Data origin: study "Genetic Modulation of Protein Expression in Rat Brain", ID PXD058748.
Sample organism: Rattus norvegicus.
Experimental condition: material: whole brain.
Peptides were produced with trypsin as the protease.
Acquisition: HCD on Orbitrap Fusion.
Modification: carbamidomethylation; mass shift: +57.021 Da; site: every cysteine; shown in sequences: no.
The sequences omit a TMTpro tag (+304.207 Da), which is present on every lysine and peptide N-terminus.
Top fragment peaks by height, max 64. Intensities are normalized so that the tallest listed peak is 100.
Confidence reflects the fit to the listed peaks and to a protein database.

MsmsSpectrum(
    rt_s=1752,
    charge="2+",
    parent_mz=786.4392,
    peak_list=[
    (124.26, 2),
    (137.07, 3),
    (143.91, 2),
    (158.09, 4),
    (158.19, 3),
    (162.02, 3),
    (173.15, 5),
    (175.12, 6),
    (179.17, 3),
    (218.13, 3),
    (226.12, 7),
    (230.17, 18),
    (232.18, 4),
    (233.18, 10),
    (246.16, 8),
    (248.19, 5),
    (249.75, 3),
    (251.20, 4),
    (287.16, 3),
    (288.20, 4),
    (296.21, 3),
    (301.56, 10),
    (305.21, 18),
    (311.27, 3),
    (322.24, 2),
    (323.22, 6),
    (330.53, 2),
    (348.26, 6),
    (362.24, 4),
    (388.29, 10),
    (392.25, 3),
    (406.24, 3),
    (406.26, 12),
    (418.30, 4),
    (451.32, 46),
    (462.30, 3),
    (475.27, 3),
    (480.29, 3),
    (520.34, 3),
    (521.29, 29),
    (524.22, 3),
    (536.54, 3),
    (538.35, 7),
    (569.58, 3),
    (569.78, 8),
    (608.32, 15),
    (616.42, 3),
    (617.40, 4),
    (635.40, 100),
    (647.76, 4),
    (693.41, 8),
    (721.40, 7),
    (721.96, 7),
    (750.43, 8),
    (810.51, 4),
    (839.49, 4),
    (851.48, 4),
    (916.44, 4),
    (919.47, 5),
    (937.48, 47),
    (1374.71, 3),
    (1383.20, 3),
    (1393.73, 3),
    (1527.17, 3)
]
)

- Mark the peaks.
  m/z 451.32: y1 +K
m/z 538.35: y2 +S
m/z 635.40: y3 +P
m/z 750.43: y4 +D
m/z 851.48: y5 +T
m/z 406.26: b1 +T
m/z 521.29: b2 +D
m/z 608.32: b3 +S
m/z 721.40: b4 +L
m/z 937.48: b6 +TD
m/z 520.34: y2-H2O
m/z 617.40: y3-H2O
m/z 919.47: b6-H2O
m/z 693.41: a4
m/z 305.21: cleaved tag

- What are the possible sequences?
  TDSLTDPSK, secure, 99%

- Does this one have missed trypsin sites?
  None were missed.

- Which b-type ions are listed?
  b1, b2, b3, b4 and b6.

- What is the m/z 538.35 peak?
  m/z 538.35 is assigned as y2, that is, the last 2 residues (SK), charge 1+.